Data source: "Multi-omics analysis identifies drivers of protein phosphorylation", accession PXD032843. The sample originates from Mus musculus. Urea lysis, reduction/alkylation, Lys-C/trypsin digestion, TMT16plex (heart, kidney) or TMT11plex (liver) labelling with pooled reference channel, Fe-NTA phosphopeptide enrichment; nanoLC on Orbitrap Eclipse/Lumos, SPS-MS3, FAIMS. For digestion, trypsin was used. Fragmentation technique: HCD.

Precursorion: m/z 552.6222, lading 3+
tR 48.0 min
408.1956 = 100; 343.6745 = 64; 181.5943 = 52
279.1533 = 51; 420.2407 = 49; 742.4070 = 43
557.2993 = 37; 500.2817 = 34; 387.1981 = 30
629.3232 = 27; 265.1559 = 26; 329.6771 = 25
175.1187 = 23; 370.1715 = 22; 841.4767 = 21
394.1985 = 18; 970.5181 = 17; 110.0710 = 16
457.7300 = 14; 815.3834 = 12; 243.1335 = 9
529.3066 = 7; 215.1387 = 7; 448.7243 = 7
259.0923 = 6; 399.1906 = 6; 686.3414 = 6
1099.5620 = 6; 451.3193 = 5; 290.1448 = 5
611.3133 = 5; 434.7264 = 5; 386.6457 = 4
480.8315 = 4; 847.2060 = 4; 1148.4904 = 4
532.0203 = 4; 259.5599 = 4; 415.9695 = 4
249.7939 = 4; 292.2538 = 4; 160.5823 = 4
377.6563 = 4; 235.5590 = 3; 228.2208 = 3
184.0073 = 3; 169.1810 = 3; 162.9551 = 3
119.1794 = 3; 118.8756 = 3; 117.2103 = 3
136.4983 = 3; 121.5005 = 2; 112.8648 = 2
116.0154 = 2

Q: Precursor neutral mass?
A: 1654.845 Da, found by subtracting 1.00728 from the m/z and multiplying the difference by 3.

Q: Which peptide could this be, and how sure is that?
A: [+304.2071]-DHEEVLEIPDR (prob. 99%)

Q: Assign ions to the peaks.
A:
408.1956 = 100 [b4 2+]; 343.6745 = 64 [b3 2+]; 181.5943 = 52 [?]
279.1533 = 51 [b2 2+]; 420.2407 = 49 [b1]; 742.4070 = 43 [y6]
557.2993 = 37 [b2]; 500.2817 = 34 [y4]; 387.1981 = 30 [y3]
629.3232 = 27 [y5]; 265.1559 = 26 [?]; 329.6771 = 25 [?]
175.1187 = 23 [y1]; 370.1715 = 22 [y3-NH3]; 841.4767 = 21 [y7]
394.1985 = 18 [?]; 970.5181 = 17 [y8]; 110.0710 = 16 [immonium H]
457.7300 = 14 [b5 2+]; 815.3834 = 12 [b4]; 243.1335 = 9 [internal LE]
529.3066 = 7 [a2]; 215.1387 = 7 [internal LE-CO]; 448.7243 = 7 [b5-H2O 2+]
259.0923 = 6 [internal EE]; 399.1906 = 6 [b4-H2O 2+]; 686.3414 = 6 [b3]
1099.5620 = 6 [y9]; 451.3193 = 5 [?]; 290.1448 = 5 [y2]
611.3133 = 5 [y5-H2O]; 434.7264 = 5 [?]; 386.6457 = 4 [?]
480.8315 = 4 [?]; 847.2060 = 4 [?]; 1148.4904 = 4 [?]
532.0203 = 4 [?]; 259.5599 = 4 [?]; 415.9695 = 4 [?]
249.7939 = 4 [?]; 292.2538 = 4 [?]; 160.5823 = 4 [?]
377.6563 = 4 [?]; 235.5590 = 3 [?]; 228.2208 = 3 [?]
184.0073 = 3 [?]; 169.1810 = 3 [?]; 162.9551 = 3 [?]
119.1794 = 3 [?]; 118.8756 = 3 [?]; 117.2103 = 3 [?]
136.4983 = 3 [?]; 121.5005 = 2 [?]; 112.8648 = 2 [?]
116.0154 = 2 [?]

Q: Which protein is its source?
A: Band 3 anion transport protein (Slc4a1, P04919), residues 6 to 16.

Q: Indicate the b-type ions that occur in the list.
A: b1, b2, b3, b4 and b5.